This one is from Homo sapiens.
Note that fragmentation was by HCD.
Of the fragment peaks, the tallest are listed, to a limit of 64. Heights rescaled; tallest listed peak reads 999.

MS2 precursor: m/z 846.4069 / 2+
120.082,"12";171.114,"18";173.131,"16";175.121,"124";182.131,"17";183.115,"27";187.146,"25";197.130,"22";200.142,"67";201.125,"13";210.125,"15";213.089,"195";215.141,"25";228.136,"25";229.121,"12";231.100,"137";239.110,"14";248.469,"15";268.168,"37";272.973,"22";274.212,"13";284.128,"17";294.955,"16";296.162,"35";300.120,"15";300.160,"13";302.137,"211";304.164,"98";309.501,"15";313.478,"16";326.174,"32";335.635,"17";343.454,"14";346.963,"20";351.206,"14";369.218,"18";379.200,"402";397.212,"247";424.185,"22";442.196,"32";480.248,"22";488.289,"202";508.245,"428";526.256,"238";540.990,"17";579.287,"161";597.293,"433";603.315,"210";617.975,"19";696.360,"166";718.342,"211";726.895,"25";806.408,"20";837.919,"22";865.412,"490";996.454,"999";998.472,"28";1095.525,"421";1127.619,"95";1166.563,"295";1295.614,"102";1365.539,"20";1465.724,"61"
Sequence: (-17.03)-QALTEAVMFDDAIER [99%]
Modifications: cyclisation to pyroglutamate on the N-terminus
Mass error: +7.1 ppm
Matched intensity: 88%
Source protein: Intestinal-type alkaline phosphatase (ALPI, P09923)
Position in protein: 345-359
Organism: Homo sapiens
Peak labels: 175.121: y1 +R; 304.164: y2 +E; 488.289: y4 +AI; 603.315: y5 +D; 718.342: y6 +D; 865.412: y7 +F; 996.454: y8 +M; 1095.525: y9 +V; 1166.563: y10 +A; 1295.614: y11 +E; 296.162: b3 +(-17.03)-QAL; 397.212: b4 +T; 526.256: b5 +E; 597.293: b6 +A; 696.360: b7 +V; 379.200: b4-H2O; 508.245: b5-H2O; 579.287: b6-H2O; 268.168: a3; 369.218: a4; 171.114: int(AV); 187.146: int(LT-CO); 197.130: int(LT-H2O); 213.089: int(TE-H2O); 215.141: int(LT); 231.100: int(TE); 284.128: int(TEA-H2O); 300.160: int(EAV); 302.137: int(TEA); 120.082: F immonium